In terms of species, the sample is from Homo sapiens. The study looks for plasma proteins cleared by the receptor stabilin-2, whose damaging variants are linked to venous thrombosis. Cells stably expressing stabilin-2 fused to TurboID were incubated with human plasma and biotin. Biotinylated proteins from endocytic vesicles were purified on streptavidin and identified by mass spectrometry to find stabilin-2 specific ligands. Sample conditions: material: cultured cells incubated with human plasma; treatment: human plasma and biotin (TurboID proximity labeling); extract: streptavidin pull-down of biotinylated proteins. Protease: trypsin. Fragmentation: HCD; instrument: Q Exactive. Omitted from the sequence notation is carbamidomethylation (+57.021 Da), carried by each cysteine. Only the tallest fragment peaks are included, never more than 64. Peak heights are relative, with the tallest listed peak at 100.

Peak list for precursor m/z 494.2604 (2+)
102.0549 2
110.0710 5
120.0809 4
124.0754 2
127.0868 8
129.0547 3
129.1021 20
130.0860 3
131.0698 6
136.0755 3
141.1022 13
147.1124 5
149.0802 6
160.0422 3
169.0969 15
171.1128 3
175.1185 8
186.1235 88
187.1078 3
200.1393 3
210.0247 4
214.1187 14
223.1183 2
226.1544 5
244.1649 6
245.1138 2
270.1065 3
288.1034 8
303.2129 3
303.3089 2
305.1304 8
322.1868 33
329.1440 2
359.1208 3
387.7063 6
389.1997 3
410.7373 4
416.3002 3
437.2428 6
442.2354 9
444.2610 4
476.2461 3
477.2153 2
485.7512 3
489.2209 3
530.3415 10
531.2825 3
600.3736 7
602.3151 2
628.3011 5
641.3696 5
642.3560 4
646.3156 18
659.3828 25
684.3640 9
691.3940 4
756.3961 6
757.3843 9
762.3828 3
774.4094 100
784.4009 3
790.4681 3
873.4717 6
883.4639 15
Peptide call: NVDENIRK (confidence 0.90)
Formula: C40H70N14O15
Calculated mass: 986.5145 Da
Explained intensity: 56%
Bonds covered: 7 of 7
Source protein: Pinin (PNN, Q9H307)
Organism: Homo sapiens
Observed mass: 986.506 Da
Order taken from the database: none
Labelled peaks:
102.0549 → immonium E
129.1021 → y1-H2O
130.0860 → y1-NH3
147.1124 → y1
186.1235 → a2
214.1187 → b2
303.2129 → y2
329.1440 → b3
359.1208 → int DEN
387.7063 → y6^2+
416.3002 → y3
437.2428 → y7^2+
485.7512 → prec-NH3^2+
530.3415 → y4
641.3696 → y5-H2O
642.3560 → y5-NH3
659.3828 → y5
756.3961 → y6-H2O
757.3843 → y6-NH3
774.4094 → y6
873.4717 → y7